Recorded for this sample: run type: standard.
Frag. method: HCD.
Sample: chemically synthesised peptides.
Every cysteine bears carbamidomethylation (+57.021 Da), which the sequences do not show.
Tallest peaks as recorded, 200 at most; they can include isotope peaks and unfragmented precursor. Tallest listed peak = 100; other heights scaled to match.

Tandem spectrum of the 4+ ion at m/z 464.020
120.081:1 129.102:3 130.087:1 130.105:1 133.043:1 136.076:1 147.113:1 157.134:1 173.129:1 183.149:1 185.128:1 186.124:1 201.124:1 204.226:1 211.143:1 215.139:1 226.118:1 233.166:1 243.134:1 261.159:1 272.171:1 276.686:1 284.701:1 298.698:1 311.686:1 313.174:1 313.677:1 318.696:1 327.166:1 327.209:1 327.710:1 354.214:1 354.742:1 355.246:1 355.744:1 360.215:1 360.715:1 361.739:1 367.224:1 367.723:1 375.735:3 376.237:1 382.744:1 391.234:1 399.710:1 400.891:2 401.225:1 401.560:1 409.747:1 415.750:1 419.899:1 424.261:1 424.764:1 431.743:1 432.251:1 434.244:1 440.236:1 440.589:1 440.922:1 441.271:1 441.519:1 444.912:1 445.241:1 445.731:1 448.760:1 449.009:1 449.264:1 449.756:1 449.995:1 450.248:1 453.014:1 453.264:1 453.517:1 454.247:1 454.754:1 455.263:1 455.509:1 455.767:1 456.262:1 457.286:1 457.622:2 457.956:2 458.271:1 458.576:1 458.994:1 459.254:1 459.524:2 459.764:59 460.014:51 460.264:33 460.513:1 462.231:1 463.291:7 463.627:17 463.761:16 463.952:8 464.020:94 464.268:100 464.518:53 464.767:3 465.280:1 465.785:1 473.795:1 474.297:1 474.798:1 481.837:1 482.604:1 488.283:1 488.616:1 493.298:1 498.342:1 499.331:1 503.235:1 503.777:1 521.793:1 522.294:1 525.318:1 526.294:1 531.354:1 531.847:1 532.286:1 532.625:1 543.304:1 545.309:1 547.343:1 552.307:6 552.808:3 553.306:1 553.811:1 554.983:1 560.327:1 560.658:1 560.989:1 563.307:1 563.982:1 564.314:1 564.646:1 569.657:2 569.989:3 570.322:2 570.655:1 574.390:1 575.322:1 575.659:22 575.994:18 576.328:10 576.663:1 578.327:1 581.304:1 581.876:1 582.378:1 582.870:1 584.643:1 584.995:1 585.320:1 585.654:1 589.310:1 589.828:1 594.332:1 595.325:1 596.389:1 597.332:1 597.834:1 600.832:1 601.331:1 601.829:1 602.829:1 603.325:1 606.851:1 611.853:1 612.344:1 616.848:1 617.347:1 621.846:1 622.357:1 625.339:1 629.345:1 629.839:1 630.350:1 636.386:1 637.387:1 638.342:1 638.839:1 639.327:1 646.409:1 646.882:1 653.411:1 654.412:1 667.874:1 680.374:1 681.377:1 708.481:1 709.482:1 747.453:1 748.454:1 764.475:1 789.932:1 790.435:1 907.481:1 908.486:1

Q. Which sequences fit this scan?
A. KPRTLGPPVCSIRPFK, probability 0.99

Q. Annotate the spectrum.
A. immonium F at 120.081 | y1-H2O at 129.102 | y1-NH3 at 130.087 | y1-H2O isotope at 130.105 | immonium C(cam) at 133.043 | y1 at 147.113 | internal SI-CO at 173.129 | internal SI at 201.124 | internal TL at 215.139 | b5++ at 298.698 | b6-NH3++ at 318.696 | b6++ at 327.209 | b6++ isotope at 327.710 | b7-NH3++ at 367.224 | b7-NH3++ isotope at 367.723 | b7++ at 375.735 | b7++ isotope at 376.237 | y3 at 391.234 | y10+++ at 400.891 | y10+++ isotope at 401.225 | y10+++ 2nd isotope at 401.560 | b8-NH3++ at 415.750 | y11+++ at 419.899 | b8++ at 424.261 | b8++ isotope at 424.764 | y7-H2O++ at 445.241 | y7-NH3++ at 445.731 | y7++ at 454.247 | precursor-NH3++++ at 459.764 | precursor-NH3++++ isotope at 460.014 | precursor-NH3++++ 2nd isotope at 460.264 | precursor-NH3++++ 3rd isotope at 460.513 | precursor++++ at 464.020 | precursor++++ isotope at 464.268 | precursor++++ 2nd isotope at 464.518 | precursor++++ 3rd isotope at 464.767 | b9++ at 473.795 | b9++ isotope at 474.297 | b9++ 2nd isotope at 474.798 | b13+++ at 488.283 | b13+++ isotope at 488.616 | y8++ at 503.777 | internal PRTLG at 525.318 | y14+++ at 543.304 | y9++ at 552.307 | y9++ isotope at 552.808 | y9++ 2nd isotope at 553.306 | y9++ 3rd isotope at 553.811 | b15+++ at 569.657 | b15+++ isotope at 569.989 | b15+++ 2nd isotope at 570.322 | b15+++ 3rd isotope at 570.655 | y15+++ at 575.659 | y15+++ isotope at 575.994 | y15+++ 2nd isotope at 576.328 | y15+++ 3rd isotope at 576.663 | b5 at 596.389 | b11++ at 597.332 | b11++ isotope at 597.834 | y10++ at 600.832 | y10++ isotope at 601.331 | y10++ 2nd isotope at 601.829 | y11++ at 629.345 | b6-NH3 at 636.386 | b6-NH3 isotope at 637.387 | b6 at 653.411 | b6 isotope at 654.412 | y6 at 747.453 | y6 isotope at 748.454 | y7 at 907.481 | y7 isotope at 908.486

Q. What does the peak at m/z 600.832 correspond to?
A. For m/z 600.832, the assignment is y10++: the last 10 residues (PPVCSIRPFK), charge 2+.